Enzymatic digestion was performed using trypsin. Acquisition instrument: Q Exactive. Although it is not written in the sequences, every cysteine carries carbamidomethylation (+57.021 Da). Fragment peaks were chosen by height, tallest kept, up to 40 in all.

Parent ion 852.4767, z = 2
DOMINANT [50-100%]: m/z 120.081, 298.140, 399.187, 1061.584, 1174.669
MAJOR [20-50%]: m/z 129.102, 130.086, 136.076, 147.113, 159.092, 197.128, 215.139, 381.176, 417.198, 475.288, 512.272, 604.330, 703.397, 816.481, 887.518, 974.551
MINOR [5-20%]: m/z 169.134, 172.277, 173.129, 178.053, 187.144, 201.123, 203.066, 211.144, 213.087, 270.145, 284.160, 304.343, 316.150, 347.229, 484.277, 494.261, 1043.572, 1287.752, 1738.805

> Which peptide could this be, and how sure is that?
  DSLTLISSALVEQTVK, probability 0.99

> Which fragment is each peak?
399.187 b4-18, 1061.584 y10, 1174.669 y11, 298.140 b3-18, 512.272 b5-18, 215.139 internal-LT, 417.198 b4, 974.551 y9, 129.102 y1-18, 147.113 y1, 604.330 y5, 816.481 y7, 475.288 y4, 703.397 y6, 130.086 y1-17, 887.518 y8, 197.128 internal-LT-18, 203.066 b2, 316.150 b3, 1287.752 y12, 347.229 y3, 201.123 internal-SL, 187.144 internal-LT-28, 173.129 internal-SL-28, 1043.572 y10-18

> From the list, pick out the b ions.
b2, b3 and b4.

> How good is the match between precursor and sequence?
The calculated value is m/z 852.4749, and the resulting error is +2.1 ppm.